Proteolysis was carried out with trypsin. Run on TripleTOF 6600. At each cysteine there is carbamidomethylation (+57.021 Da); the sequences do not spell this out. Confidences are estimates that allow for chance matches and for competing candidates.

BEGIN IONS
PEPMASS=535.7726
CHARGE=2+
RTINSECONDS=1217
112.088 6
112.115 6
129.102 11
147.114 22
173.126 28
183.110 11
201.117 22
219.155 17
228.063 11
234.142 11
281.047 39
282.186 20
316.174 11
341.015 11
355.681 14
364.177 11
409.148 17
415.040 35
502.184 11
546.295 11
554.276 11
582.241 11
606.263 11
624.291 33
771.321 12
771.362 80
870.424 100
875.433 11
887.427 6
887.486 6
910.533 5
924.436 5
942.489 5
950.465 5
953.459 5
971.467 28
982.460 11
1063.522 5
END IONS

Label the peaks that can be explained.
y_1	147.114
y_2	234.142
y_6	624.291
y_7	771.362
y_8	870.424
y_9	971.467
b_9	924.436
y_1-18	129.102
y_6-18	606.263
y_9-18	953.459
b_2-18	183.110
b_3-18	282.186
a_2	173.126

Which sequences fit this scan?
VTVFSSSESK
Certainty: 0.99

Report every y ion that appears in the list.
y1, y2, y6, y7, y8 and y9.